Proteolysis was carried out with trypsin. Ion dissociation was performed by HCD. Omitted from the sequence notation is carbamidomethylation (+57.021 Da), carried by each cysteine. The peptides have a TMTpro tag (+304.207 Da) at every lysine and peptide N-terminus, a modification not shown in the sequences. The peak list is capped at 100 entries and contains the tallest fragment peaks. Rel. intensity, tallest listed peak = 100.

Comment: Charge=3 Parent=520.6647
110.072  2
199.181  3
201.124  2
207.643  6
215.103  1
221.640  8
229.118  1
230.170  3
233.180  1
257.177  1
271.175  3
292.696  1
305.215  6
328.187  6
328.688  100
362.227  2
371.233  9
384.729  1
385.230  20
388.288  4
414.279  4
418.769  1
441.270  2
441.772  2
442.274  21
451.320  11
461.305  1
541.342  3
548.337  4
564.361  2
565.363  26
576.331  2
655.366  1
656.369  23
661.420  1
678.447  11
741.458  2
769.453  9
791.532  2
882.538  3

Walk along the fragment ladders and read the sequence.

The precursor has m/z 520.6647 and charge 3+, which gives a neutral mass of 1558.972 Da.

The y-ion series, read from the C-terminus, with a start of 19.018 (water plus a proton):
y1 451.320: +432.302 = K(+304.21)
y2 565.363: +114.043 = N
y3 678.447: +113.084 = L/I
y4 791.532: +113.085 = L/I
MH+ exceeds the last y ion by 768.45, corresponding to a gap that this step does not resolve

b ions, from the N-terminus, starting at a proton (1.007):
b1 442.274: +441.267 = H with the terminal +304.21
b2 541.342: +99.068 = V
b3 656.369: +115.027 = D
b4 769.453: +113.084 = L/I
b5 882.538: +113.085 = L/I
From the last b ion to the whole peptide (MH+ - H2O): 659.43 = a gap that this step does not resolve

HVDLLINK is the matched peptide, and its calculated mass is 1558.969 Da. Telling L from I takes more than these masses.

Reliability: very strong
Fragment assignments: 110.072 [immonium H], 201.124 [internal DL-CO], 215.103 [internal VD], 221.640 [b1++], 229.118 [internal DL], 271.175 [b2++], 305.215 [tag ion], 328.187 [internal VDL], 328.688 [b3++], 385.230 [b4++], 414.279 [a1], 441.270 [internal VDLL], 441.772 [b5++], 442.274 [b1], 451.320 [y1], 541.342 [b2], 548.337 [y2-NH3], 565.363 [y2], 656.369 [b3], 661.420 [y3-NH3], 678.447 [y3], 741.458 [a4], 769.453 [b4], 791.532 [y4], 882.538 [b5]